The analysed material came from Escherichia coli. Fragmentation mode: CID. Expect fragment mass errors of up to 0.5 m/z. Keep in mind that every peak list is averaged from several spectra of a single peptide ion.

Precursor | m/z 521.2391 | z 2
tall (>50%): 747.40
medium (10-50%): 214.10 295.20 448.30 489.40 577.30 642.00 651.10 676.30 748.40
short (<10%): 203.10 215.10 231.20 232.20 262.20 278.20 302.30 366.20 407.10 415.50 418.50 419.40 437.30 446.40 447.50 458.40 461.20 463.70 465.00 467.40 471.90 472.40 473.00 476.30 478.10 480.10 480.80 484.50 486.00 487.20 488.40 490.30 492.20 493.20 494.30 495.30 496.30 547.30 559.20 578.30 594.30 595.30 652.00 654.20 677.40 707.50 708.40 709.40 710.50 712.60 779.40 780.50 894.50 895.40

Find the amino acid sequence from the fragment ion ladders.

In neutral form, the 2+ precursor at m/z 521.2391 has a mass of 1040.464 Da.

y-ion ladder, read starting at the C-terminus, from H2O plus a proton (19.018):
y2 262.20: +243.18 = a gap consistent with D + K/Q, or E + N, or G + W, or R + S
y3 448.30: +186.10 = W
y4 577.30: +129.00 = E
y5 676.30: +99.00 = V
y6 747.40: +71.10 = A
y7 894.50: +147.10 = maybe F, or M(+15.99)
MH+ minus the last y ion: 146.97 = F

b series read N-terminus first; origin at a proton (1.007):
b2 295.20: +294.19 = a gap consistent with F + F, or F + M(+15.99), or M + Y, or M(+15.99) + M(+15.99)
b3 366.20: +71.00 = A
b5 594.30: +228.10 = a gap consistent with D + L/I, or E + V, or M + P, or N + N
Delta (MH+ - H2O - last b): 429.16 = a gap that this step does not resolve

Combined: F[147.10]AVEW[243.18]. These steps give only the mass of each gap.

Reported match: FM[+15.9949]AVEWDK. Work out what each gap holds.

147.10 Da is M[+15.9949], whose residues add up to 147.035.
243.18 Da is DK, whose residues add up to 243.122.
The whole peptide comes to 1040.464 Da, against 1040.464 measured.

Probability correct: 0.99
Assignments:
m/z 262.20: y2
m/z 295.20: b2
m/z 366.20: b3
m/z 437.30: a4
m/z 448.30: y3
m/z 577.30: y4
m/z 578.30: y4 isotope
m/z 594.30: b5
m/z 676.30: y5
m/z 677.40: y5 isotope
m/z 747.40: y6
m/z 748.40: y6 isotope
m/z 894.50: y7